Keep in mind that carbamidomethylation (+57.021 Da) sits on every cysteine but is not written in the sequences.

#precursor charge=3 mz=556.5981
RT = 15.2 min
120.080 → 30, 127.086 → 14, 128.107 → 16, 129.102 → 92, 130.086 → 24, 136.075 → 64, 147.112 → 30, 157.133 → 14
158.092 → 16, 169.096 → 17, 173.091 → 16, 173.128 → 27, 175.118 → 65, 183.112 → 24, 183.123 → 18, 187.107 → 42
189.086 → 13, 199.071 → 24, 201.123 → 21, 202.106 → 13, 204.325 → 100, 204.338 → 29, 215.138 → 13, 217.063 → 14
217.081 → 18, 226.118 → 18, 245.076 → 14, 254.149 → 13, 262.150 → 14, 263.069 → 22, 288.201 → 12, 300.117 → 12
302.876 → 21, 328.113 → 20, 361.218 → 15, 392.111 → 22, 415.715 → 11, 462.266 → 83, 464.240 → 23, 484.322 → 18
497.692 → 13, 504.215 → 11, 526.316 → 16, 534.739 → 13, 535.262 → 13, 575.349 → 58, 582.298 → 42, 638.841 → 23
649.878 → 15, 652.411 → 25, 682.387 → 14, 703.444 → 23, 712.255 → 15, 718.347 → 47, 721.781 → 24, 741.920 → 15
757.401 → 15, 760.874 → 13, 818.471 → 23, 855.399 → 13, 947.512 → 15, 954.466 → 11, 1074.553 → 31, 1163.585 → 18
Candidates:
- M(+15.99)DELSEEDKLTVSR, 0.99
Modified residues: oxidation on M1 | Explained intensity: 32% | Bond coverage: 12 of 13 | Protein match: ATP synthase F(1) complex catalytic subunit beta, mitochondrial (Atp5f1b, P56480) | Position in protein: 443-456 | Organism: Mus musculus | Measured neutral mass: 1666.772 Da | Cleavage: one end was not made by the enzyme | Order not fixed by the main ion series: S5-E6
Peak identities: y1-NH3 at 158.092; y1 at 175.118; b2-CH4SO at 199.071; y2 at 262.150; b2 at 263.069; b3-CH4SO at 328.113; y3 at 361.218; b3 at 392.111; y4 at 462.266; precursor-CH4SO 3+ at 535.262; y5 at 575.349; y10 2+ at 582.298; y11 2+ at 638.841; y6 at 703.444; y13 2+ at 760.874; y7 at 818.471; y8 at 947.512; y10 at 1163.585

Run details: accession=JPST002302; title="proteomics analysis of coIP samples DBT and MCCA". This one is from Mus musculus. Sample details: genotype: wild type; treatment: anti-MCCA antibody pull-down. For digestion, trypsin was used. Mass spectrometer: Q Exactive. Fragmentation method: HCD.